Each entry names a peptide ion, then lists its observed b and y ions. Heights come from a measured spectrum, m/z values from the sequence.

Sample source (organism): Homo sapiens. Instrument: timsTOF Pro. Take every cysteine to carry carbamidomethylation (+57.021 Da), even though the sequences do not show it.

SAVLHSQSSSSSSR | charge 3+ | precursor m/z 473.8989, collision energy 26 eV
262.151 34 y2
349.183 43 y3
436.215 38 y4
508.288 35 b5
523.247 56 y5
525.234 57 y10^2
581.776 25 y11^2
595.320 29 b6
610.279 40 y6
623.289 50 b13^2
666.829 100 y13^2
697.311 48 y7
723.378 7 b7
825.370 38 y8
912.402 64 y9

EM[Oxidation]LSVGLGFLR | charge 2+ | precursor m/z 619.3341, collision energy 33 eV
277.085 22 b2
390.169 17 b3
435.271 7 y3
477.201 5 b4
492.293 38 y4
576.270 9 b5
605.377 33 y5
662.398 100 y6
746.375 10 b7
761.467 39 y7
803.397 7 b8
848.499 75 y8
961.583 28 y9
1108.618 13 y10

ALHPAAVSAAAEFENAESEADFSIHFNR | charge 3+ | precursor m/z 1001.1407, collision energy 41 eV
322.187 67 b3
436.230 86 y3
553.773 100 y9^2
561.314 73 b6
573.289 34 y4
686.373 30 y5
747.415 55 b8
889.489 33 b10
920.474 34 y7
1171.520 32 y21^2
1236.637 35 b13
1322.612 26 y11
1340.617 50 y25^2

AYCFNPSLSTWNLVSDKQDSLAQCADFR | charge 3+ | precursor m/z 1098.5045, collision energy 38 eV
322.187 62 y2
395.138 47 b3
437.214 53 y3
508.251 24 y4
542.207 81 b4
656.250 100 b5
719.841 71 y12^2
753.302 18 b6
777.354 55 y13^2
820.870 47 y14^2
840.334 51 b7
867.378 40 y7
870.404 69 y15^2
953.419 44 b8
980.462 46 y8
1040.451 40 b9
1056.496 29 b18^2
1127.531 34 y19^2
1157.526 47 b20^2
1171.047 51 y20^2
1271.106 29 y22^2
1319.632 75 y23^2
1376.653 34 y24^2
1450.188 67 y25^2
1486.663 8 b26^2
1530.203 9 y26^2